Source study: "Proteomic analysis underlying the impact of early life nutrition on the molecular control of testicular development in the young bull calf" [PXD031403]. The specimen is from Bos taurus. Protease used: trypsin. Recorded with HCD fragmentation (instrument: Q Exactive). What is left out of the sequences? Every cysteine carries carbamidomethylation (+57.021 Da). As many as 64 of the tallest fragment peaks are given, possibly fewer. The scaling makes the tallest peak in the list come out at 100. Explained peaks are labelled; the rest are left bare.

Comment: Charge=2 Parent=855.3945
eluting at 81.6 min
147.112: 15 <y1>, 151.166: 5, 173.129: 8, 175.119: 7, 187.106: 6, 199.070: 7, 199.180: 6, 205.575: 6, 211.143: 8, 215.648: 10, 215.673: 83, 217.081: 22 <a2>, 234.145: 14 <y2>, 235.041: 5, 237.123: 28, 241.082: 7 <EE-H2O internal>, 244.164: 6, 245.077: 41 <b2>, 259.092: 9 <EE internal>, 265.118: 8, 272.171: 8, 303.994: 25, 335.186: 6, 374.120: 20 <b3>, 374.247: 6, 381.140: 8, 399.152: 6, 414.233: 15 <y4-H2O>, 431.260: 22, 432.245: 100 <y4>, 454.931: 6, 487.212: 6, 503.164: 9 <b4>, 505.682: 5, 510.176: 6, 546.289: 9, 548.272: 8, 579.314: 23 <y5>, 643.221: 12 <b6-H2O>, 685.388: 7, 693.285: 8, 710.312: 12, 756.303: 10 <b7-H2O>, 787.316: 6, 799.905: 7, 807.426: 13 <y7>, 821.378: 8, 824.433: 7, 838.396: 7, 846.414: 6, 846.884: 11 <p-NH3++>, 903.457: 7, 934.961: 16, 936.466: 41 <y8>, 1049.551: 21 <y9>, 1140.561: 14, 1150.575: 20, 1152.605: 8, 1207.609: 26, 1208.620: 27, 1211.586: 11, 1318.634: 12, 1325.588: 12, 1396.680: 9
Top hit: DEEEGTIEDLFPTSK (confidence 0.99)
Mods: none
Chemical formula: C73H112N16O31
Monoisotopic mass: 1708.7679 Da
Precursor mass error: +3.8 ppm
Matched intensity: 41%
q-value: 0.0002
Protein's organism: Bos taurus